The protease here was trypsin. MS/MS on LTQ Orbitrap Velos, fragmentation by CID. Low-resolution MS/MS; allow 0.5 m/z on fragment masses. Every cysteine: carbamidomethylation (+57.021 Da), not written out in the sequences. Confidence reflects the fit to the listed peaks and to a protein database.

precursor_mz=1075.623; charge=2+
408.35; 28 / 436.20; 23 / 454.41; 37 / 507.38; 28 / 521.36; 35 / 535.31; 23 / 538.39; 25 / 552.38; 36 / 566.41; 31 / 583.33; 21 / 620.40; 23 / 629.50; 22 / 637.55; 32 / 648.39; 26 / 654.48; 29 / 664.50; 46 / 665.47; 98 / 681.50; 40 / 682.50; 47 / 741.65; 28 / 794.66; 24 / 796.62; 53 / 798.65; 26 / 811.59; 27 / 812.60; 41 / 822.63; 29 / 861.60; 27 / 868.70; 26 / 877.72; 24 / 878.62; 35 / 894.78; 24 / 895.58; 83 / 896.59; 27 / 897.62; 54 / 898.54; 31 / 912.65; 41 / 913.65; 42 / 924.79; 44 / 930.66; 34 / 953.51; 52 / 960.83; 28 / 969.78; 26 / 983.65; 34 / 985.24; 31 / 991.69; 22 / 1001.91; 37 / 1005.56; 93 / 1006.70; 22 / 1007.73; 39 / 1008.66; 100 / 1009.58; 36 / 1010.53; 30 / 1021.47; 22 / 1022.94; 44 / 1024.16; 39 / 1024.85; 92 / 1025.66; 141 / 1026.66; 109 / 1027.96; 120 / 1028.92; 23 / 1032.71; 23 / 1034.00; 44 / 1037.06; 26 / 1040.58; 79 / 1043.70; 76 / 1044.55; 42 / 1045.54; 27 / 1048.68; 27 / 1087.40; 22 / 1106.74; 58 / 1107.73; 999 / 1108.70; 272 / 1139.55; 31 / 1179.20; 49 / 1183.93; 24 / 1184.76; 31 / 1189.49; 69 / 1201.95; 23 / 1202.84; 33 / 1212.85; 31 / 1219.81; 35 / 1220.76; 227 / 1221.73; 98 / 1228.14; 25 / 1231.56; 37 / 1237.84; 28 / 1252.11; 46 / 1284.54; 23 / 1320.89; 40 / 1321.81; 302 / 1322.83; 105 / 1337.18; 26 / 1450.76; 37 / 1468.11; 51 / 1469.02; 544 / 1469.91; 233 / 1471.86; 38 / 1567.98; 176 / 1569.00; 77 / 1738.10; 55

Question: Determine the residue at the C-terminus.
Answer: The residue is lysine (K).

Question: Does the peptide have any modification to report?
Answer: Yes, it has a heavy SILAC label on K20.

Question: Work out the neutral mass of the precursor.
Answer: Take the m/z, subtract 1.00728, multiply what remains by 2, and you get 2149.231 Da.

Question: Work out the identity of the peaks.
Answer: 454.41 y4+; 566.41 b6-NH3+; 583.33 b6+; 654.48 a7+; 665.47 b7-NH3+; 681.50 y6+; 682.50 b7+; 796.62 y7+; 811.59 b8-H2O+; 812.60 b8-NH3+; 897.62 y8+; 898.54 y8+ M+1; 912.65 b9-H2O+; 913.65 b9-NH3+; 930.66 b9+; 1025.66 b10-H2O+; 1043.70 b10+; 1044.55 b10+ M+1; 1107.73 y10+; 1108.70 y10+ M+1; 1202.84 y11-H2O+; 1220.76 y11+; 1221.73 y11+ M+1; 1321.81 y12+; 1322.83 y12+ M+1; 1469.02 y13+; 1469.91 b14+; 1567.98 y14+; 1569.00 y14+ M+1; 1738.10 y16+

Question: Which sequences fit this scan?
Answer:
  LNGQGLVFTLPLTDQVSVIK[+8.0142] | secure

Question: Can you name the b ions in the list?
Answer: b6, b7, b9, b10 and b14.

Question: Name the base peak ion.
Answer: Peak m/z 1107.73 -> y10+: the last 10 residues (PLTDQVSVIK), charge 1+.

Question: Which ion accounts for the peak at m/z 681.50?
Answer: m/z 681.50, ion y6+, the last 6 residues (QVSVIK), charge 1+.

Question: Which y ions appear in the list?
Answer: y4, y6, y7, y8, y10, y11, y12, y13, y14 and y16.